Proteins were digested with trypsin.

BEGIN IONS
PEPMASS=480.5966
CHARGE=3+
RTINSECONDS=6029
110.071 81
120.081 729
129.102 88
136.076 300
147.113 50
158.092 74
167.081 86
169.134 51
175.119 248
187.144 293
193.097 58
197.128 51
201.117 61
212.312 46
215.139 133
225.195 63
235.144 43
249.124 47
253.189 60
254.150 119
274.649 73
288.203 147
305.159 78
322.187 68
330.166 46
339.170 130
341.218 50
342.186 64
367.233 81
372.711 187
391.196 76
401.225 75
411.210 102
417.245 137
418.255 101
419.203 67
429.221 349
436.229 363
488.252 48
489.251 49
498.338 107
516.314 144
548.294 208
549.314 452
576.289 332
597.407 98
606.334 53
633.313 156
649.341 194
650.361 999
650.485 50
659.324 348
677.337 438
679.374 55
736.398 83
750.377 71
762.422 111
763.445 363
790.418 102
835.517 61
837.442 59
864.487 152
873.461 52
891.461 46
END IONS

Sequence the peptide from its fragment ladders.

The precursor ion (m/z 480.5966, charge 3+) has a neutral mass of 1438.768 Da.

Beginning at water plus a proton (19.018), read the y ions from the C-terminus:
y1 175.119: +156.101 = R
y2 322.187: +147.068 = F
y3 436.229: +114.042 = N
y4 549.314: +113.085 = L/I
y5 650.361: +101.047 = T
y6 763.445: +113.084 = L/I
y7 864.487: +101.042 = T
Whole peptide (MH+) minus the last y ion: 575.29 = residues left unassigned

b ladder, read from the N-terminal end, beginning with a proton (1.007):
b? 342.186: +341.179 = residues left unassigned
b? 429.221: +87.035 = S
b? 576.289: +147.068 = F
b? 677.337: +101.048 = T
b? 790.418: +113.081 = L/I
b? 891.461: +101.043 = T

Sequence with mass gaps: (341.179 Da)SFTLTLNFR. I and L are not distinguished.

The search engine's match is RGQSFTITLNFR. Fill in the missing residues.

341.179 Da is RGQ, whose residues add up to 341.181.
The whole peptide comes to 1438.768 Da, against 1438.768 measured.

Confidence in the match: 0.99
Labelled peaks: 120.081 Imm-F | 158.092 y1-NH3 | 175.119 y1 | 187.144 internal TI-CO | 197.128 internal TI-H2O | 215.139 internal TI | 249.124 internal FT | 305.159 y2-NH3 | 322.187 y2 | 330.166 b6-H2O^2 | 339.170 b6^2 | 342.186 b3 | 401.225 a4 | 411.210 b4-H2O | 419.203 y3-NH3 | 429.221 b4 | 436.229 y3 | 548.294 a5 | 549.314 y4 | 576.289 b5 | 649.341 a6 | 650.361 y5 | 659.324 b6-H2O | 677.337 b6 | 762.422 a7 | 763.445 y6 | 790.418 b7 | 864.487 y7 | 873.461 b8-H2O | 891.461 b8